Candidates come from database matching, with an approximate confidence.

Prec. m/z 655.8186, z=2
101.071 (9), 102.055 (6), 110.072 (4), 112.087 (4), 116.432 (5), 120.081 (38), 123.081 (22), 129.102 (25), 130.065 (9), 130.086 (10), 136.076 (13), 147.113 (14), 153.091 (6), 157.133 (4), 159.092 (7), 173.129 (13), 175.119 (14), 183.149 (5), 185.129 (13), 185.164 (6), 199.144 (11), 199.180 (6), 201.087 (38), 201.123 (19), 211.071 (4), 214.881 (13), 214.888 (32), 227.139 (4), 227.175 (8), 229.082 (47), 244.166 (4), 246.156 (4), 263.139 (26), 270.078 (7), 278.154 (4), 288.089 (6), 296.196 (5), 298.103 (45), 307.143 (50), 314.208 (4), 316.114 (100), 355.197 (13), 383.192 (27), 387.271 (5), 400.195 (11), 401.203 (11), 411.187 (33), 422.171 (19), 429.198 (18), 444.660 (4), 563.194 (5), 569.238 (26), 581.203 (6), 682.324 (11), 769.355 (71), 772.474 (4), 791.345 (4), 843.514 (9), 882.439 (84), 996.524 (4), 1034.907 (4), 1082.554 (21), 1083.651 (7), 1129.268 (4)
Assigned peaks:
  147.113 y1 +K
  307.143 y2 +C[Carbamidomethyl]
  422.171 y3 +D
  569.238 y4 +F
  682.324 y5 +I
  769.355 y6 +S
  882.439 y7 +I
  1082.554 y9 +SI
  229.082 b2 +[Delta:H(2)C(2)]-SD
  316.114 b3 +S
  429.198 b4 +I
  129.102 y1-H2O
  130.086 y1-NH3
  211.071 b2-H2O
  298.103 b3-H2O
  411.187 b4-H2O
  201.087 a2
  401.203 a4
  173.129 int SI-CO
  199.180 int II-CO
  201.123 int SI
  227.175 int II
  296.196 int SII-H2O
  314.208 int SII
  120.081 Imm-F
Rank 1: [Delta:H(2)C(2)]-SDSIISIFDC[Carbamidomethyl]K
Probability correct: 85%
Modifications: an acetaldehyde adduct on the N-terminus and carbamidomethylation on C10
Calculated monoisotopic mass: 1309.6224 Da
Precursor error: +0.2 ppm
Bonds covered: 9 of 10
Measured neutral mass: 1309.623 Da

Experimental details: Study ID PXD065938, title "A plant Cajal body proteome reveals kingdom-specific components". Species of origin: Nicotiana benthamiana. Sample details: material: leaf; extract: streptavidin-enriched biotinylated proteins; treatment: biotin labelling; method: Q Exactive HF, top7; pooled peak list. Enzyme: trypsin. Where isotope peaks gave a fragment's charge, it was converted to its singly charged m/z.